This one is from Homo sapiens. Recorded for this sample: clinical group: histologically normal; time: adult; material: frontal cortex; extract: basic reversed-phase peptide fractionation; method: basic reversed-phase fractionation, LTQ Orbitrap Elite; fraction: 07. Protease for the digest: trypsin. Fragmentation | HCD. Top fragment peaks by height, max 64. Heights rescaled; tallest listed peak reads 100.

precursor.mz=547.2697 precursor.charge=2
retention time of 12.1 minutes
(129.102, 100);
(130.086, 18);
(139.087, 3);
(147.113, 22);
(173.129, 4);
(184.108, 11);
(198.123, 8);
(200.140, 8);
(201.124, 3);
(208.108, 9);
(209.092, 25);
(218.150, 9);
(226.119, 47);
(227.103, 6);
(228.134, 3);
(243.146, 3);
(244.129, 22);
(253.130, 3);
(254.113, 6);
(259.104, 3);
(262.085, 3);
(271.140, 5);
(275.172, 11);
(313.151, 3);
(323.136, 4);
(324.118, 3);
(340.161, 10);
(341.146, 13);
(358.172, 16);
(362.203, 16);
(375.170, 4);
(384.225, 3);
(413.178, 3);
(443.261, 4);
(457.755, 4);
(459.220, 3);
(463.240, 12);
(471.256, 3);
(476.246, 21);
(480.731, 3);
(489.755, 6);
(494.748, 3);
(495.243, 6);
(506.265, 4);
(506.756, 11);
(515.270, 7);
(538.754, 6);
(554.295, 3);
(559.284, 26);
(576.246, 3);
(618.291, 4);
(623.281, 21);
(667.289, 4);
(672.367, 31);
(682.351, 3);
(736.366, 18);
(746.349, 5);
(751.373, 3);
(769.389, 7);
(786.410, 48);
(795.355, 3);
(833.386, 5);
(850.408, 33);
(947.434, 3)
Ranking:
- DKNLM(+15.99)NSGAK - 99%
Elemental formula: C43H76N14O17S; Calculated mass: 1092.5234 Da; Intensity explained: 78%; Cleavages seen: 9 of 9
Ion assignments: 147.113 -> y1 | 218.150 -> y2 | 275.172 -> y3 | 362.203 -> y4 | 476.246 -> y5 | 623.281 -> y6 | 736.366 -> y7 | 850.408 -> y8 | 489.755 -> y9++ | 244.129 -> b2 | 358.172 -> b3 | 471.256 -> b4 | 618.291 -> b5 | 129.102 -> y1-H2O | 130.086 -> y1-NH3 | 200.140 -> y2-H2O | 201.124 -> y2-NH3 | 459.220 -> y5-NH3 | 559.284 -> y6-CH4SO | 672.367 -> y7-CH4SO | 786.410 -> y8-CH4SO | 833.386 -> y8-NH3 | 457.755 -> y9-CH4SO++ | 226.119 -> b2-H2O | 227.103 -> b2-NH3 | 340.161 -> b3-H2O | 341.146 -> b3-NH3 | 554.295 -> b5-CH4SO | 443.261 -> a4 | 515.270 -> precursor-CH4SO++ | 538.754 -> precursor-NH3++ | 228.134 -> NL internal | 243.146 -> KN internal | 259.104 -> NSG internal | 262.085 -> M(+15.99)N internal | 375.170 -> NLM(+15.99) internal